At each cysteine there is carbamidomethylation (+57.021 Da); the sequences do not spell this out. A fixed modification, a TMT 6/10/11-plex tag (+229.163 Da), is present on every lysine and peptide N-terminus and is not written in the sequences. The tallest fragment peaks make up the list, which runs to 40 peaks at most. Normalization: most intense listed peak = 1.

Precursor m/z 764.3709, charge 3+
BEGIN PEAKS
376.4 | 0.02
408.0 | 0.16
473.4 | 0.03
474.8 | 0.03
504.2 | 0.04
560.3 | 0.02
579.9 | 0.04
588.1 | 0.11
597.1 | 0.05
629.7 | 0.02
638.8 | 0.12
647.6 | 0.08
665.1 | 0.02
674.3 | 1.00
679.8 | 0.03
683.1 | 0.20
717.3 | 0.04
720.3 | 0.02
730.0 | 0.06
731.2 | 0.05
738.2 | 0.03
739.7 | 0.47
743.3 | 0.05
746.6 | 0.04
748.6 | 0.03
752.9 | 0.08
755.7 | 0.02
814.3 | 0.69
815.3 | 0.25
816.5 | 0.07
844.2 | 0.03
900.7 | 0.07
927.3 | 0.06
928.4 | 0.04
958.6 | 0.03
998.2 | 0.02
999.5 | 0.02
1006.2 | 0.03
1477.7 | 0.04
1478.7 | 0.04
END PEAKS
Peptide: YDPDANTWTALPPMNEAR, probability 0.90
Chemical formula: C98[13C]4H152N25[15N]O32S; Bond coverage: 6 of 17; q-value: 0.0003; Protein: Gigaxonin (GAN, Q9H2C0); Protein positions: 347-364; Taxon: Homo sapiens
Assigned peaks: 408.0 = y7 2+; 588.1 = b3-NH3 or b8-H2O 2+; 638.8 = b9-H2O 2+ or b9-NH3 2+; 647.6 = b9 2+; 674.3 = b10-H2O 2+; 683.1 = b10 2+; 717.3 = y6; 720.3 = b4; 739.7 = b11 2+; 814.3 = y7; 815.3 = y7 isotope; 844.2 = y15 2+; 927.3 = y8; 928.4 = y8 isotope; 1477.7 = b11; 1478.7 = b11 isotope

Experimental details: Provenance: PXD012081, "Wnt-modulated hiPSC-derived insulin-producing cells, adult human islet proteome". Source organism: Homo sapiens. Experimental condition: run type: fraction series; material: hiPSC-derived pancreatic endocrine cells and adult pancreatic islets (mixed in TMT pool); extract: basic pH reversed-phase peptide fraction. Proteolysis: trypsin. Spectra from Orbitrap Fusion, fragmentation method CID. Fragment masses are of low resolution, good to about 0.5 m/z.